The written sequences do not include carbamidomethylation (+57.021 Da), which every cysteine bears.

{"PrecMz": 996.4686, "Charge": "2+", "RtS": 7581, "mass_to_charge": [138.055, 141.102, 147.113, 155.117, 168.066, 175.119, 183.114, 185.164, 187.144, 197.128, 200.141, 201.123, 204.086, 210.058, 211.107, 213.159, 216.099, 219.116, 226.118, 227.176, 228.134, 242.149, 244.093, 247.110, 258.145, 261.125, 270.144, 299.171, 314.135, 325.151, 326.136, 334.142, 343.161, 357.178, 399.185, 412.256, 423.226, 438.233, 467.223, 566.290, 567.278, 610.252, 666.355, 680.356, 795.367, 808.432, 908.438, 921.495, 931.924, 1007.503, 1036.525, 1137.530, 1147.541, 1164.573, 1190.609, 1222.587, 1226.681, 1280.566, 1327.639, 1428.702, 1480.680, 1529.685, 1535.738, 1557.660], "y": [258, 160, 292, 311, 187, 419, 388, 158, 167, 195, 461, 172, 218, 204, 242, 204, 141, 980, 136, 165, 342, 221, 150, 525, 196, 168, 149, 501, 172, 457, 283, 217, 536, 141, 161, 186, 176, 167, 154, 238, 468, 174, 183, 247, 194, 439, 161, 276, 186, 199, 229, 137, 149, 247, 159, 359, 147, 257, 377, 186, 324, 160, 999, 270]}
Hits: {"M[Oxidation]VSETTYQDLGALGSFEK": "99%"}
PTMs: oxidation on M1; Formula: C86H134N20O32S; Precursor mass error: +1.6 ppm; Cleavages seen: 12 of 17; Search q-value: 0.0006; Protein: IBR domain-containing protein (CELE_F14F9.4, Q9GUC8); Protein positions: 618-635; Measured neutral mass: 1990.923 Da; Order taken from the database: M1-V2, E4-T5, G11-A12, G14-S15, F16-E17
Fragment ions: 147.113 is y1; 183.114 is b2-64; 219.116 is a2; 242.149 is internal-LGA; 247.110 is b2; 258.145 is y2-18; 270.144 is b3-64; 299.171 is internal-GALG; 334.142 is b3; 357.178 is internal-QDL; 399.185 is b4-64; 423.226 is y3; 567.278 is y5; 680.356 is y6; 808.432 is y8; 921.495 is y9; 1036.525 is y10; 1147.541 is y11-17; 1164.573 is y11; 1327.639 is y12; 1428.702 is y13

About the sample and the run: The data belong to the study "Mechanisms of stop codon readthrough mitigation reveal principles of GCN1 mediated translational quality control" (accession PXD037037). The study's record names Caenorhabditis elegans and Homo sapiens. The digesting enzyme was trypsin. Run on Q Exactive HF, fragmented with HCD.